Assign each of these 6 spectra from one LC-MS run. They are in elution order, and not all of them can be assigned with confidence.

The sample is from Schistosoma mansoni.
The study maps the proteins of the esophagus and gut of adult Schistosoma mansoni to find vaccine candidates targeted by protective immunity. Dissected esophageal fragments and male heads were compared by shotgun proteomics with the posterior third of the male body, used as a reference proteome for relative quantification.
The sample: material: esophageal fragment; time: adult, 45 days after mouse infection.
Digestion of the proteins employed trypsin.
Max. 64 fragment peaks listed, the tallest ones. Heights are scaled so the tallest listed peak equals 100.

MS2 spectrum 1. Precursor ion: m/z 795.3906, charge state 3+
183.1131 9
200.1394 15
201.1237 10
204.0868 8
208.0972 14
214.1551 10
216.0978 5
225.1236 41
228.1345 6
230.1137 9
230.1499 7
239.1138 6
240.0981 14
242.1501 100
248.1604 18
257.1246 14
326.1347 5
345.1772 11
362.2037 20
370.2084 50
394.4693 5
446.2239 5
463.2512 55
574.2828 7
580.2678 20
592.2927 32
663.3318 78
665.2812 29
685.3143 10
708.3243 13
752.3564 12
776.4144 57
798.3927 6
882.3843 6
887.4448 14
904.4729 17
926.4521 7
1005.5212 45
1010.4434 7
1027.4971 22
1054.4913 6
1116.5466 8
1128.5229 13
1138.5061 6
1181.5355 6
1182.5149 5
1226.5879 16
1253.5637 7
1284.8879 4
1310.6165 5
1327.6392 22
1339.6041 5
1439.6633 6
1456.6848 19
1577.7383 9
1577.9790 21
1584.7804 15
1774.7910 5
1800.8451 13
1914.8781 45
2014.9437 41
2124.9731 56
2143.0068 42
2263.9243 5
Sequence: IQQVDTDKETAQTQLAETNTK + a sodium ion in place of a proton (+21.982 Da) (site open) (good, 90%)
Neutral mass: 2383.150 Da
Fragment ions: 248.16 is y2+; 362.20 is y3+; 463.25 is y4+; 685.31 is y6+; 798.39 is y7+; 926.45 is y8+; 1027.50 is y9+; 1226.59 is y11+; 1327.64 is y12+; 1456.68 is y13+; 1584.78 is y14+; 1800.85 is y16+; 2014.94 is y18+; 2143.01 is y19+; 242.15 is b2+; 370.21 is b3+; 230.15 is y2-H2O+; 345.18 is y3-NH3+; 446.22 is y4-NH3+; 1310.62 is y12-NH3+; 1439.66 is y13-NH3+; 2124.97 is y19-H2O+; 225.12 is b2-NH3+; 214.16 is a2+; 200.14 is QV-CO internal; 216.10 is TN internal; 228.13 is QV internal; 230.11 is QT internal; 257.12 is QQ internal

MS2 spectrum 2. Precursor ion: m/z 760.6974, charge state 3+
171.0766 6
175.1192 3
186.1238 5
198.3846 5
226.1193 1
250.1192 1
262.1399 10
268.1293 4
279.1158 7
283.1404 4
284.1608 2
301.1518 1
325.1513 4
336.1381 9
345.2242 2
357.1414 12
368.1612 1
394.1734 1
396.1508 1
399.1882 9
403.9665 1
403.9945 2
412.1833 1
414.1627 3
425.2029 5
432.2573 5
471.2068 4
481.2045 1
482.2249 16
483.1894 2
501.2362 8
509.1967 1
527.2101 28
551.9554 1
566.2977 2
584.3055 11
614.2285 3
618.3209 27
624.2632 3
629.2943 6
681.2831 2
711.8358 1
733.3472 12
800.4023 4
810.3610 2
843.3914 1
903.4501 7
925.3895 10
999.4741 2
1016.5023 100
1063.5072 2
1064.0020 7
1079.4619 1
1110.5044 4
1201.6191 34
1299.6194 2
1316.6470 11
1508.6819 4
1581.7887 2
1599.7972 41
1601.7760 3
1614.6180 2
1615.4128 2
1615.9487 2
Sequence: GPP(ox)GPSGDP(ox)GIDGKP(ox)GLDGESGLR (tentative, 55%); or GP(ox)PGPSGDP(ox)GIDGKP(ox)GLDGESGLR (speculative, 10%)
The fragments leave the site open.
Neutral mass: 2279.070 Da
Fragment ions, taking the likeliest candidate: 175.12 is y1+; 345.22 is y3+; 432.26 is y4+; 618.32 is y6+; 733.35 is y7+; 903.45 is y9+; 1016.50 is y10+; 1201.62 is y12+; 1316.65 is y13+; 1599.80 is y16+; 800.40 is y16++; 1063.51 is y22++; 268.13 is b3+; 325.15 is b4+; 681.28 is b8+; 1079.46 is b12+; 301.15 is y6-NH3++; 999.47 is y10-NH3+; 1299.62 is y13-NH3+; 1581.79 is y16-H2O+; 250.12 is b3-H2O+; 171.08 is P(ox)G internal; 186.12 is GK internal; 284.16 is P(ox)GI internal; 357.14 is PSGD internal; 399.19 is DP(ox)GI internal; 412.18 is P(ox)GPSG internal; 527.21 is P(ox)GPSGD internal; 584.31 is P(ox)GIDGK internal

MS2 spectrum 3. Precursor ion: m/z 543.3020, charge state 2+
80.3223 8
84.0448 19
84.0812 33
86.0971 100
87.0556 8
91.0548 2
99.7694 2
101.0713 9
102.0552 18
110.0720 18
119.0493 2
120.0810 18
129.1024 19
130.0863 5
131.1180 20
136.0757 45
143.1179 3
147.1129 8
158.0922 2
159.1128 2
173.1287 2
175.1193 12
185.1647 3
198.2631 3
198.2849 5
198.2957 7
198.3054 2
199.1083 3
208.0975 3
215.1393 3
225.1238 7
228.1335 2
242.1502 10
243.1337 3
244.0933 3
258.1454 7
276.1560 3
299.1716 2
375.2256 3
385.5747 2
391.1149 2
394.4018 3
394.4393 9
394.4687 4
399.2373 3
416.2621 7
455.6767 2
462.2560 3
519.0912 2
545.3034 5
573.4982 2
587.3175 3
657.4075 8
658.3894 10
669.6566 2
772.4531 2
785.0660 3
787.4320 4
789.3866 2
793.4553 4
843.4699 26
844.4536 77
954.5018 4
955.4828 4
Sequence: LQGELQ(deam)QLR (firm, 98%)
Precursor error: +1.6 ppm; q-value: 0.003; Neutral mass: 1084.589 Da; Stretches of unproven order: L1-Q2, Q7-L8
Fragment ions: 175.12 is y1+; 416.26 is y3+; 545.30 is y4+; 658.39 is y5+; 787.43 is y6+; 844.45 is y7+; 242.15 is b2+; 299.17 is b3+; 158.09 is y1-NH3+; 399.24 is y3-NH3+; 954.50 is y8-H2O+; 955.48 is y8-NH3+; 225.12 is b2-NH3+; 215.14 is EL-CO internal; 243.13 is EL internal; 84.04 is imm(E-H2O); 86.10 is imm(L/I); 101.07 is imm(Q); 102.06 is imm(E)

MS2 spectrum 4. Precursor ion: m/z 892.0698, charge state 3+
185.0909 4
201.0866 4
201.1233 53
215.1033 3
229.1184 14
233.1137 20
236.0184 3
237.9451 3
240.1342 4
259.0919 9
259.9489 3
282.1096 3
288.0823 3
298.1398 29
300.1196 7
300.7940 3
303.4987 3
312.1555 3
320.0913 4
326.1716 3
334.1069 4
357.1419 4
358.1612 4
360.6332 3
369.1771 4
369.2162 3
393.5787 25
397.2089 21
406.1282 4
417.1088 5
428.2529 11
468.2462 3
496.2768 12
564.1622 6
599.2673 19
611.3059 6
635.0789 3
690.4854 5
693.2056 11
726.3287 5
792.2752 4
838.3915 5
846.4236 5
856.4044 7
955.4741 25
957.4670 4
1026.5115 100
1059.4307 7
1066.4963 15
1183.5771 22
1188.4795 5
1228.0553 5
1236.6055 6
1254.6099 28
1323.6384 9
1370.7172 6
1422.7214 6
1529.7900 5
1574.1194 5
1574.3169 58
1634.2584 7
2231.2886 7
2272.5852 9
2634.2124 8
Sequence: EVPSN(deam)GLEKEVAPAEVVDDGM(ox)EEVD (fair, 80%)
Neutral mass: 2673.188 Da
Fragment ions: 233.11 is y2+; 229.12 is b2+; 326.17 is b3+; 955.47 is b9+; 1183.58 is b11+; 1422.72 is b14+; 215.10 is y2-H2O+; 792.28 is y7-H2O+; 1066.50 is b10-H2O+; 1236.61 is b12-H2O+; 201.12 is a2+; 240.13 is APA internal; 282.11 is PSN(deam)-H2O internal; 288.08 is DDG internal; 298.14 is PAE internal; 300.12 is PSN(deam) internal; 320.09 is DGM(ox) internal; 334.11 is GM(ox)E internal; 357.14 is PSN(deam)G internal; 358.16 is EEV internal; 369.18 is APAE internal; 397.21 is EVAP internal; 406.13 is M(ox)EE internal; 428.25 is GLEK internal; 496.28 is PAEVV internal; 599.27 is PSN(deam)GLE internal; 611.31 is PAEVVD internal

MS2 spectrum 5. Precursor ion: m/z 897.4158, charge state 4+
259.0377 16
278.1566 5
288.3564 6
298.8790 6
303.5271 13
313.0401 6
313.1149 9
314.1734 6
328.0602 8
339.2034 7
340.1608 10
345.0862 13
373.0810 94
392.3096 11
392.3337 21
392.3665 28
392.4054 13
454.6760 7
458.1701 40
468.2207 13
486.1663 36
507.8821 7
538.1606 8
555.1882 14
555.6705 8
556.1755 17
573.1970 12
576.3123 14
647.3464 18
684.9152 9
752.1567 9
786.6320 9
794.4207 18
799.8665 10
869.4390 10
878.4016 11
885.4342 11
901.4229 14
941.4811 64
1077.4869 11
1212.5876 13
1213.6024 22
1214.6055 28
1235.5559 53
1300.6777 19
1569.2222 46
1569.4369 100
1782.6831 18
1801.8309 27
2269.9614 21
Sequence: C(pyrocam)DNLSADGASVIGLQMGLPQNQVASQAGM(ox)SFGAHR (tentative, 40%)
Neutral mass: 3585.634 Da
Fragment ions: 878.40 is y8+; 1077.49 is y10+; 1235.56 is y12+; 1801.83 is y17+; 901.42 is y17++; 259.04 is b2+; 373.08 is b3+; 486.17 is b4+; 573.20 is b5+; 885.43 is y9-CH4SO+; 555.19 is b5-H2O+; 556.18 is b5-NH3+; 345.09 is a3+; 458.17 is a4+; 339.20 is LPQ internal; 340.16 is PQN internal; 468.22 is PQNQ internal

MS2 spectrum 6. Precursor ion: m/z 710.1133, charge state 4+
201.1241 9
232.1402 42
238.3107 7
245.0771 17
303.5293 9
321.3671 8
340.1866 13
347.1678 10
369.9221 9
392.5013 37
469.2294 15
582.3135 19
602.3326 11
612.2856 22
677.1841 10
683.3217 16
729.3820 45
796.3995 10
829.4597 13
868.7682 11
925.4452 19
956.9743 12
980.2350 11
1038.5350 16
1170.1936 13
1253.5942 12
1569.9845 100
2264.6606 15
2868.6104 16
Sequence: PIEELFVQSIDELASQIELAHQN(deam)GR (good, 90%)
Precursor error: -0.1 ppm; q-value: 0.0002; Neutral mass: 2836.424 Da; Stretches of unproven order: P1-E3, V7-Q16, H21-Q22, G24-R25
Fragment ions: 232.14 is y2+; 347.17 is y3+; 612.29 is y5+; 683.32 is y6+; 796.40 is y7+; 925.45 is y8+; 1038.54 is y9+; 340.19 is b3+; 469.23 is b4+; 582.31 is b5+; 729.38 is b6+; 201.12 is SI internal; 245.08 is DE internal